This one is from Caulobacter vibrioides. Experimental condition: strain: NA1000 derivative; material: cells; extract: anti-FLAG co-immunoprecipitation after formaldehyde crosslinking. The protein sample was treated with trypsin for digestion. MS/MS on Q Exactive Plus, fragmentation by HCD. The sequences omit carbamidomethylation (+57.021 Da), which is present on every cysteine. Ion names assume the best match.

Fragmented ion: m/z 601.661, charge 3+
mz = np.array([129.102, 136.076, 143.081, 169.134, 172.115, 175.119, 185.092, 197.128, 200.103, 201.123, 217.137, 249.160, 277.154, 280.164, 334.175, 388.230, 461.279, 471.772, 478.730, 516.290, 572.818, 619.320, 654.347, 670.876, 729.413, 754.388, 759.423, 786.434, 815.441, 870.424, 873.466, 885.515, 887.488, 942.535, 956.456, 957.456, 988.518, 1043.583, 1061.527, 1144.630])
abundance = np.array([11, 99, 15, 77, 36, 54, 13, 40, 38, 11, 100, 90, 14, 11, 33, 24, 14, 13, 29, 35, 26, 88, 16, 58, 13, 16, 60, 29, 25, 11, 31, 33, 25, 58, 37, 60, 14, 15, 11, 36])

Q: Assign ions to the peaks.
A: 136.08: imm. Y; 175.12: y1; 249.16: a2; 277.15: b2; 334.18: b3; 461.28: y4; 471.77: y9++; 572.82: y11++; 670.88: y13++; 885.52: y8; 942.54: y9; 1043.58: y10; 1144.63: y11

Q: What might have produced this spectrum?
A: LYGEPVTTGPEVVSAKR
Probability: 99%

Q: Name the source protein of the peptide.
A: Sialic acid-specific 9-O-acetylesterase (CCNA_03151, A0A0H3CCH7), residues 536 to 552.

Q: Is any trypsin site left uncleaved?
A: 1, C-terminal to K16.